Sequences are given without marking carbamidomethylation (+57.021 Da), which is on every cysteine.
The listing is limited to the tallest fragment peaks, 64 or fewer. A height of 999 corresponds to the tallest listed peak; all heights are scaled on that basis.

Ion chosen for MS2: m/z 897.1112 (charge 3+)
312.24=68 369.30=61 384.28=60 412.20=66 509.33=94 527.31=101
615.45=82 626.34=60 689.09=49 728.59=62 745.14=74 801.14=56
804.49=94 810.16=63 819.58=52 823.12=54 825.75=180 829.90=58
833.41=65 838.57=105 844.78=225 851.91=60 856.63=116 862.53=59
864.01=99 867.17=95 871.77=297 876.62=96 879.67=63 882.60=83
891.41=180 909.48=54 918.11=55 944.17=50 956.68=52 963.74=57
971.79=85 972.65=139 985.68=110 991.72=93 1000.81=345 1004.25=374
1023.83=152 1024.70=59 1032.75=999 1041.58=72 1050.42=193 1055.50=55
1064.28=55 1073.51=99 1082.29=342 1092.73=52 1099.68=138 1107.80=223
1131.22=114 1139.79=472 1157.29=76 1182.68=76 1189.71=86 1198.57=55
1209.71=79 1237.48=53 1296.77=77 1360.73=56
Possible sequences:
1. TGGPVDVGPEYEKNM[Oxidation]NEQIAKLQR (99%)
Modified residues: oxidation on M15
Formula: C114H185N33O40S
Calculated monoisotopic mass: 2688.3177 Da
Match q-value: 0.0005
From protein: ATP synthase-coupling factor 6, mitochondrial (ATP5PF, A0A6J0T9P9)
Location: 59-82
Neutral mass: 2688.312 Da
Fragment ions:
  1032.75 y(17) 2+
  1139.79 y(19) 2+
  1004.25 y(16) 2+
  1082.29 y(18) 2+
  844.78 y(22) 3+ or b(16)-NH3 2+
  825.75 y(21) 3+
  1023.83 y(17)-H2O 2+
  972.65 b(18)-H2O 2+
  1099.68 y(9)
  856.63 y(7)
  985.68 y(8)
  527.31 b(6)
  1073.51 b(20) 2+
  509.33 b(6)-H2O
  615.45 y(5)
  745.14 y(12) 2+
  412.20 b(5)
  728.59 y(6)
  384.28 a(5)
  626.34 b(7)
  1360.73 y(11)
  909.48 b(10)

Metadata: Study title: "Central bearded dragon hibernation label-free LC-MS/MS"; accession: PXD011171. The sample comes from Pogona vitticeps. Proteins were cut into peptides with trypsin. Acquired on Orbitrap Fusion Lumos. Low-resolution MS/MS; allow 0.5 m/z on fragment masses.